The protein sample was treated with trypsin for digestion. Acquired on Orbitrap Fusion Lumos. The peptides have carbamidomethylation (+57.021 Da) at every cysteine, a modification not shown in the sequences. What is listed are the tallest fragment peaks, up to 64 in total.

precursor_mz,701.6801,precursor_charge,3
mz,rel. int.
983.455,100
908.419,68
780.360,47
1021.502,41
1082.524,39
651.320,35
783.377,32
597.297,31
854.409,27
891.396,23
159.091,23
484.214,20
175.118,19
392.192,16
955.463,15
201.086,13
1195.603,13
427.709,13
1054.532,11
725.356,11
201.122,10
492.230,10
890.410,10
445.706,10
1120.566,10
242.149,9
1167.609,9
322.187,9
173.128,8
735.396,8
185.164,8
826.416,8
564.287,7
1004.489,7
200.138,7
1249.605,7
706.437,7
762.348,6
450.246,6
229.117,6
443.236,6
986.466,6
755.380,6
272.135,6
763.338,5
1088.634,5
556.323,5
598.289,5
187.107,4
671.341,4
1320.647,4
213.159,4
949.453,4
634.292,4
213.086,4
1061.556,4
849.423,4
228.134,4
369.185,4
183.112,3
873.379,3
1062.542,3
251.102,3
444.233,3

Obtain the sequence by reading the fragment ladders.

Precursor at m/z 701.6801 and 3+, hence neutral mass 2102.018 Da.

y ladder, read from the C-terminal end, beginning with water plus a proton (19.018):
y1 175.118: +156.100 = R
y2 322.187: +147.069 = F
y3 450.246: +128.059 = Q
y4 564.287: +114.041 = N
y5 651.320: +87.033 = S
y6 780.360: +129.040 = E
y7 908.419: +128.059 = Q
y8 1021.502: +113.083 = L/I
y9 1120.566: +99.064 = V
y10 1249.605: +129.039 = E
y11 1320.647: +71.042 = A
Step from the final y ion to the whole peptide (MH+): 782.38 = a gap (residues unknown)

Take a proton (1.007) as the start and read the b series from the N-terminus:
b2 272.135: +271.128 = a gap (could be D + R, in either order)
b3 369.185: +97.050 = P
b4 484.214: +115.029 = D
b5 597.297: +113.083 = L/I
b6 783.377: +186.080 = W
b7 854.409: +71.032 = A
b8 983.455: +129.046 = E
b9 1082.524: +99.069 = V
b10 1195.603: +113.079 = L/I

So far the sequence reads {271.128}PDLWAEVLQESNQFR, with masses in place of the unread parts. L is written for L/I.

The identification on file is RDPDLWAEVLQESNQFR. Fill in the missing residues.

- RD: calculated 271.128, observed 271.128
Its calculated mass is 2102.018 Da, and the precursor gives 2102.018.

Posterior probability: 0.99
Fragment annotation:
  159.09 imm(W)
  175.12 y(1)
  185.16 int VL-CO
  201.09 int AE
  201.12 int DL-CO
  213.09 int DP
  213.16 int VL
  229.12 int DL
  242.15 int LQ
  272.14 b(2)
  322.19 y(2)
  369.19 b(3)
  392.19 b(6) 2+
  427.71 b(7) 2+
  445.71 y(7)-H2O 2+
  450.25 y(3)
  484.21 b(4)
  492.23 b(8) 2+
  564.29 y(4)
  597.30 b(5)
  634.29 y(5)-NH3
  651.32 y(5)
  755.38 a(6)
  762.35 y(6)-H2O
  763.34 y(6)-NH3
  780.36 y(6)
  783.38 b(6)
  826.42 a(7)
  854.41 b(7)
  890.41 y(7)-H2O
  891.40 y(7)-NH3
  908.42 y(7)
  955.46 a(8)
  983.46 b(8)
  1004.49 y(8)-NH3
  1021.50 y(8)
  1054.53 a(9)
  1082.52 b(9)
  1120.57 y(9)
  1167.61 a(10)
  1195.60 b(10)
  1249.61 y(10)
  1320.65 y(11)